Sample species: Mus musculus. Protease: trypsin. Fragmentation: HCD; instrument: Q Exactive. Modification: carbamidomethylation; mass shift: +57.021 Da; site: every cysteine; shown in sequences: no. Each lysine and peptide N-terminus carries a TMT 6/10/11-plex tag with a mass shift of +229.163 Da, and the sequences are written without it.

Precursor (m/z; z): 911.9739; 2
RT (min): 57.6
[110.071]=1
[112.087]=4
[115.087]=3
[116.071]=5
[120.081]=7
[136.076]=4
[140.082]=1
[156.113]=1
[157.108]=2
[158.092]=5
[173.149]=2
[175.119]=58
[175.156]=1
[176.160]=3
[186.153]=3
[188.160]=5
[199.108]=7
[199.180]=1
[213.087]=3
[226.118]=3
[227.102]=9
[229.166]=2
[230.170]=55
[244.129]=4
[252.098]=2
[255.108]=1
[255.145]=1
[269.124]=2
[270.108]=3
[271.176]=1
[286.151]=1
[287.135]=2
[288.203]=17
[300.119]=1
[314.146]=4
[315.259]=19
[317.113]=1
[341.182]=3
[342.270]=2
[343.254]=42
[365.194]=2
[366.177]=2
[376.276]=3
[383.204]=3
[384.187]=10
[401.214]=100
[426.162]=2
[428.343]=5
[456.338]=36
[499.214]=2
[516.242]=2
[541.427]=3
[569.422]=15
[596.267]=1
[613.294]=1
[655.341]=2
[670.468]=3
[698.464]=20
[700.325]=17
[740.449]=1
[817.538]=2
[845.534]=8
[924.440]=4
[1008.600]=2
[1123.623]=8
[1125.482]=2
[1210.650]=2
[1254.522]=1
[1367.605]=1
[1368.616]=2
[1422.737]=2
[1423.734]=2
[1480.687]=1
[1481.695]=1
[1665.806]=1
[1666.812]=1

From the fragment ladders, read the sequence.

Since the precursor at m/z 911.9739 has charge 2+, its neutral mass is 1821.933 Da.

For the y series, read from the C-terminus and start from water plus a proton (19.018):
y1 175.119: +156.101 = R
y3 401.214: +226.095 = perhaps E + P (order unknown)
y4 516.242: +115.028 = D
y5 613.294: +97.052 = P
y6 700.325: +87.031 = S
y? 1125.482: +425.157 = a stretch of undetermined residues
y? 1254.522: +129.040 = E
y? 1367.605: +113.083 = L/I
y? 1480.687: +113.082 = L/I
MH+ minus the last y ion: 342.25 = L/I with the terminal +229.16

The b ladder begins at 1.007 (a proton) and is read from the N-terminus:
b1 343.254: +342.247 = L/I with the terminal +229.16
b2 456.338: +113.084 = L/I
b3 569.422: +113.084 = L/I
b4 698.464: +129.042 = E
b5 845.534: +147.070 = F
b6 1008.600: +163.066 = Y
b7 1123.623: +115.023 = D
b8 1210.650: +87.027 = S
b10 1422.737: +212.087 = perhaps D + P (order unknown)
Delta mass, final b ion to full peptide (MH+ minus water): 382.19 = a stretch of undetermined residues

Putting the steps together: LLLEFYDSPD<gap 226.095>R. This is not a full sequence. Each L may be isoleucine.

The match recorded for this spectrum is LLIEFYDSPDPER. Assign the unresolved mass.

PE weighs 226.095, for the gap of 226.095.
Total: 1821.935 Da calculated, 1821.933 Da from the precursor.

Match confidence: 0.99
What each peak is: 175.119: y1 | 401.214: y3 | 516.242: y4 | 613.294: y5 | 700.325: y6 | 1125.482: y9 | 1254.522: y10 | 1367.605: y11 | 1480.687: y12 | 343.254: b1 | 456.338: b2 | 569.422: b3 | 698.464: b4 | 845.534: b5 | 1008.600: b6 | 1123.623: b7 | 1210.650: b8 | 1422.737: b10 | 157.108: y1-H2O | 158.092: y1-NH3 | 286.151: y2-H2O | 287.135: y2-NH3 | 383.204: y3-H2O | 384.187: y3-NH3 | 499.214: y4-NH3 | 596.267: y5-NH3 | 315.259: a1 | 428.343: a2 | 541.427: a3 | 670.468: a4 | 817.538: a5 | 199.108: int PE-CO | 213.087: int PD | 227.102: int PE | 300.119: int DSP | 426.162: int FYD | 112.087: imm(R-NH3) | 120.081: imm(F) | 136.076: imm(Y) | 230.170: whole tag | 1368.616: y11 13C | 1423.734: b10 13C | 1481.695: y12 13C